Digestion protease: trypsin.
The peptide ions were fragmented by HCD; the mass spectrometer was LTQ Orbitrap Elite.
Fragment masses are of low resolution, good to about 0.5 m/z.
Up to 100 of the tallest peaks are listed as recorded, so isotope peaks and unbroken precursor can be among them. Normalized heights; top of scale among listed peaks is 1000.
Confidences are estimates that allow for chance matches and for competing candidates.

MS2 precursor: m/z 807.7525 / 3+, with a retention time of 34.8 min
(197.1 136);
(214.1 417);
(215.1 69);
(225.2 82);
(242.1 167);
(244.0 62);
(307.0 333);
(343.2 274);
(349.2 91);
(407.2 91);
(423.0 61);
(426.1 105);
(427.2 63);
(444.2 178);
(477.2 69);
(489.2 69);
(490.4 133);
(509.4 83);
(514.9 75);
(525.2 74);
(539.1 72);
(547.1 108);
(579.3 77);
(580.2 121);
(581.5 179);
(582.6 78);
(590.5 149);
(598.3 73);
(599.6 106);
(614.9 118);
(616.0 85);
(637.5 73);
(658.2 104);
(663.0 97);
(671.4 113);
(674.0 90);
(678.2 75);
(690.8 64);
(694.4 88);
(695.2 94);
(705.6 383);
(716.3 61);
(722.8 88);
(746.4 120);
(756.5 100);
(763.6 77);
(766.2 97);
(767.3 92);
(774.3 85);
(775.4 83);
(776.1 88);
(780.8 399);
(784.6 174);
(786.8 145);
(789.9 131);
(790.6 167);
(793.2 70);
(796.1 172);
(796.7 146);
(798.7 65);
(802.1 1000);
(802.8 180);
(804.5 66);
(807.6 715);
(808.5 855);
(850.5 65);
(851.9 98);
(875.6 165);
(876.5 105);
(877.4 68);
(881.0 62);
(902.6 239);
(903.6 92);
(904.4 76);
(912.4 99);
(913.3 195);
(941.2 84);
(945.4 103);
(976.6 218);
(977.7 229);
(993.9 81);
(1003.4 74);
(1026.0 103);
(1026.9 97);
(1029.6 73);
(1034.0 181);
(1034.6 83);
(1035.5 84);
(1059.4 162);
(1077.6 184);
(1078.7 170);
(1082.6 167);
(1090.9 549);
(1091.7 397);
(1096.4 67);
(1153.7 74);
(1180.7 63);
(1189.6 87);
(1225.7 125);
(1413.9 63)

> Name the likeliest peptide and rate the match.
  QILNENGVKNSFTTGM(+15.99)NITPVK	99%

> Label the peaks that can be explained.
802.1 is parent-H2O^3, 1090.9 is y20^2, 214.1 is a2, 343.2 is y3, 976.6 is y9, 1077.6 is y10, 1034.0 is y19^2, 444.2 is y4, 242.1 is b2, 875.6 is y8, 590.5 is b11-H2O^2, 580.2 is b5-H2O, 671.4 is y6, 599.6 is b11^2, 876.5 is y8 iso1, 912.4 is y17^2, 694.4 is b6-H2O, 774.3 is b14^2, 225.2 is b2-NH3, 598.3 is b5, 850.5 is b8-H2O, 1180.7 is b11-NH3

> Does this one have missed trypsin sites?
Missed cleavage count: 1; located after K9.

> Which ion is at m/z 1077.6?
Ion: y10. m/z: 1077.6. Corresponds to the last 10 residues (TTGMNITPVK), charge 1+.